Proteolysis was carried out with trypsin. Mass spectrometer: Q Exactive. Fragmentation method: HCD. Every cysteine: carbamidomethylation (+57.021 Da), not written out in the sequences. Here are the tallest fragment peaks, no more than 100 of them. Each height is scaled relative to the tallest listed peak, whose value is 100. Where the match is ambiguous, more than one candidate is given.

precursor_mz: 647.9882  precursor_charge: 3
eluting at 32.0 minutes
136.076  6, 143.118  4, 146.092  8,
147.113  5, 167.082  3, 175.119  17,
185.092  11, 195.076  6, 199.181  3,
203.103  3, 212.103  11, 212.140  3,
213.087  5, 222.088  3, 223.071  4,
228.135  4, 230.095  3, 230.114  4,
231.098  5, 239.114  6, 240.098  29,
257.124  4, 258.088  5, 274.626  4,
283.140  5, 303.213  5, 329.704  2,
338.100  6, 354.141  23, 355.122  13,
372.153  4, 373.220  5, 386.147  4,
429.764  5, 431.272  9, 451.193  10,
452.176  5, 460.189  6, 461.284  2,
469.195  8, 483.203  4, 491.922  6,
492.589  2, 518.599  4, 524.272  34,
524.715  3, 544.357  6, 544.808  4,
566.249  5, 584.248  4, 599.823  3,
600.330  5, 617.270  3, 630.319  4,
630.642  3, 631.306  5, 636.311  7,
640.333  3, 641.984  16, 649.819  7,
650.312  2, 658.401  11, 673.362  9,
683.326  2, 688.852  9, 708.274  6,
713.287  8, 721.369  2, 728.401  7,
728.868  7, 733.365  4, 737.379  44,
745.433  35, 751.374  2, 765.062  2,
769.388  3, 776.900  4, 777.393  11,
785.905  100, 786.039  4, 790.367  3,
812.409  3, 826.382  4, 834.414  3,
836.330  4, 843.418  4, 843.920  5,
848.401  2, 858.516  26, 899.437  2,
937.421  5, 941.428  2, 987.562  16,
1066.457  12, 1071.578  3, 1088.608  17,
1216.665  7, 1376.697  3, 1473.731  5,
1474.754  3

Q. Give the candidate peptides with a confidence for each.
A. QQDPPCQTELSNIQKR
Reliability: 0.99

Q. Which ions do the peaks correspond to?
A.
mz,ion
175.119,y1
185.092,int DP-CO
203.103,int TE-CO
212.103,int QT-H2O
213.087,int DP
228.135,int NI
230.114,int QT
231.098,int TE
239.114,b2-H2O
240.098,b2-NH3
257.124,b2
303.213,y2
329.704,y5++
354.141,b3-H2O
355.122,b3-NH3
372.153,b3
373.220,y6++
386.147,int PCQ
429.764,y7++
431.272,y3
451.193,b4-H2O
452.176,b4-NH3
483.203,int PPCQ
524.272,y13+++
544.357,y4
544.808,y9++
584.248,int PPCQT
641.984,precursor-H2O+++
658.401,y5
688.852,y11++
708.274,b6-H2O
728.401,y6-NH3
728.868,y12-NH3++
737.379,y12++
745.433,y6
776.900,y13-H2O++
777.393,y13-NH3++
785.905,y13++
834.414,y14-H2O++
836.330,b7-H2O
843.418,y14++
843.920,y14++ 13C
858.516,y7
987.562,y8
1071.578,y9-NH3
1088.608,y9
1216.665,y10
1376.697,y11